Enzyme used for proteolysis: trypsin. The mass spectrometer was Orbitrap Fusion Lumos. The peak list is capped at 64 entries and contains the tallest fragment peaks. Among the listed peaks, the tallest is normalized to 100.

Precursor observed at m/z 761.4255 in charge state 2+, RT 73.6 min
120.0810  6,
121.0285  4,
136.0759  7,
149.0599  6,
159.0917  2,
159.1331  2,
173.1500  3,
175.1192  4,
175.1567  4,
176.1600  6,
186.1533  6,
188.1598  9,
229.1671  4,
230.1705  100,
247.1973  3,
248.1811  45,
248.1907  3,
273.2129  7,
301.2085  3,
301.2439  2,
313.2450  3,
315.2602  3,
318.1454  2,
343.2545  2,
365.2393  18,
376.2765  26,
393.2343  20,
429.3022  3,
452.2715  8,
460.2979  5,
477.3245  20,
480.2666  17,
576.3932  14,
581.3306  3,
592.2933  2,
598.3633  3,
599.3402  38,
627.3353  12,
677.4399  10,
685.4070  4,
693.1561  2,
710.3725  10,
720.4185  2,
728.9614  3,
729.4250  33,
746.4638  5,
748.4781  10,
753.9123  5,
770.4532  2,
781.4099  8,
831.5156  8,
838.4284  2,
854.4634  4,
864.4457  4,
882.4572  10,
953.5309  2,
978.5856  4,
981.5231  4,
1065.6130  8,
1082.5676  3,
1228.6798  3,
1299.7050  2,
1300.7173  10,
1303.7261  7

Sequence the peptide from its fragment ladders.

Since the precursor at m/z 761.4255 has charge 2+, its neutral mass is 1520.836 Da.

The y ions, taken from the C-terminus, build up from water plus a proton (19.018):
y1 376.2765: +357.2587 = K(+229.16)
y2 477.3245: +101.0480 = T
y3 576.3932: +99.0687 = V
y4 677.4399: +101.0467 = T
y5 748.4781: +71.0382 = A
Intact peptide (MH+) less the final y ion: 773.37 = a stretch of undetermined residues

b series | from N-terminus | start H+ (1.007):
b1 393.2343: +392.2270 = Y with the terminal +229.16
b2 480.2666: +87.0323 = S
b3 627.3353: +147.0687 = F

From b 627.3353, y 748.4781 and the neutral mass: 147.04 = M(+15.99)

The spectrum matches (tmt)-YSFM(ox)ATVTK(tmt), whose calculated mass is 1520.831 Da.

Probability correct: 99%
Ion assignments: y1+ 376.2765, y2+ 477.3245, y3+ 576.3932, y4+ 677.4399, y5+ 748.4781, b1+ 393.2343, b2+ 480.2666, b3+ 627.3353, y2-NH3+ 460.2979, y6-CH4SO+ 831.5156, y7-CH4SO+ 978.5856, y8-CH4SO+ 1065.6130, b4-CH4SO+ 710.3725, b5-CH4SO+ 781.4099, b6-CH4SO+ 882.4572, b7-CH4SO+ 981.5231, b8-CH4SO+ 1082.5676, a1+ 365.2393, a2+ 452.2715, a3+ 599.3402, precursor-CH4SO++ 729.4250, imm(F) 120.0810, imm(Y) 136.0759, tag ion 230.1705